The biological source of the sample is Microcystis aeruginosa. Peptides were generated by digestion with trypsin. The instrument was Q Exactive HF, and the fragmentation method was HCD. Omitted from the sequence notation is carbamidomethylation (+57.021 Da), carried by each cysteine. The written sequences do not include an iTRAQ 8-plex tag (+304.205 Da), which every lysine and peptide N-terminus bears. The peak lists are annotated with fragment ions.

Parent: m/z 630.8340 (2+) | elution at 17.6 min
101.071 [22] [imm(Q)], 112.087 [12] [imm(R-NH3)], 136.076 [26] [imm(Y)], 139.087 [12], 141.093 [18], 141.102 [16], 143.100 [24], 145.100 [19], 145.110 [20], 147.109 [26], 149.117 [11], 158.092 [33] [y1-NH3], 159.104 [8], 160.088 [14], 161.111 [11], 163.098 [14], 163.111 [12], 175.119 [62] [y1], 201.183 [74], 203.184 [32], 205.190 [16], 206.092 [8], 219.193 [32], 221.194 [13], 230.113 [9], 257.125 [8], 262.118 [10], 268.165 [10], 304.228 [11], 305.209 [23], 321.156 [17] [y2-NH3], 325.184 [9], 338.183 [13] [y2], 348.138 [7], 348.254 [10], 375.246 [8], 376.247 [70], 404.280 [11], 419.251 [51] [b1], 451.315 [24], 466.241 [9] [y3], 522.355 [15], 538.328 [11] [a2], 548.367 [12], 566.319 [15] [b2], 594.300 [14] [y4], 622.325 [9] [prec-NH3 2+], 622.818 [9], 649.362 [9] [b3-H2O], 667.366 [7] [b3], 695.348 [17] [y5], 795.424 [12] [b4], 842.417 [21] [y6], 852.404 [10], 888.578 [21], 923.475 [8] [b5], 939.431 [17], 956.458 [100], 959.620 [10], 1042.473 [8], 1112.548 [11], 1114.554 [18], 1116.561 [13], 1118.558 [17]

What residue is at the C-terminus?
The residue is arginine (R).

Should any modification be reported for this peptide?
No, none.

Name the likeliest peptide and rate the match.
NFTQQYR
Confidence: 0.99